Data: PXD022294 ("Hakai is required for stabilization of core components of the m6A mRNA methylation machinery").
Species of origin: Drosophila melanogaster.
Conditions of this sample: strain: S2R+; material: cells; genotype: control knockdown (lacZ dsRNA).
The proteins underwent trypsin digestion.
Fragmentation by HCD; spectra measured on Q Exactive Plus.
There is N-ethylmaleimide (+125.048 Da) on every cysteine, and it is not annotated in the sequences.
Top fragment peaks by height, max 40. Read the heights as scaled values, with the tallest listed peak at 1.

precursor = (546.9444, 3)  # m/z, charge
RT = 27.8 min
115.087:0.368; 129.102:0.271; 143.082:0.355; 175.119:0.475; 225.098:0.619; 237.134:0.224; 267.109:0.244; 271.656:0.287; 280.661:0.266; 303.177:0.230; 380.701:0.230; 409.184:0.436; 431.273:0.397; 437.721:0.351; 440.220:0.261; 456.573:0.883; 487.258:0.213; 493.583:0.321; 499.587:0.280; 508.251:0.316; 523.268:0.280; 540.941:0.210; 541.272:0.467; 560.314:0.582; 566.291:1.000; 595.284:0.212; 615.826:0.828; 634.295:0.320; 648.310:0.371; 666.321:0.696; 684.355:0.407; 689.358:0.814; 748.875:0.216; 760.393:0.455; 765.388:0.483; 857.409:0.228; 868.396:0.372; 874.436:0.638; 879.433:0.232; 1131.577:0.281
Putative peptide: AAEHVSAVNAEEKQR (firm)
PTMs: none; Monoisotopic mass: 1637.8121 Da; Error: -0.5 ppm; Intensity explained: 88%; Bond coverage: 14 of 14; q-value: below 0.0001; Protein: Kinesin heavy chain (Khc, P17210); Protein's organism: Drosophila melanogaster; Order not fixed by the main ion series: none
Fragment ions:
566.291,y10(2+)
456.573,y12(3+)
615.826,y11(2+)
689.358,y5
666.321,b7
874.436,y7
560.314,y4
765.388,b8
175.119,y1
541.272,precursor-17(3+)
760.393,y6
409.184,b4
684.355,y12(2+)
431.273,y3
648.310,b7-18
115.087,a2
143.082,b2
437.721,y7(2+)
508.251,b5
271.656,y4-18(2+)
1131.577,y10
523.268,y14(3+)
499.587,y13(3+)
280.661,y4(2+)
440.220,b9(2+)
267.109,EH internal
879.433,b9
303.177,y2
380.701,y6(2+)
857.409,y7-17
237.134,HV internal
748.875,y13(2+)
487.258,y8(2+)
595.284,b6
540.941,precursor-18(3+)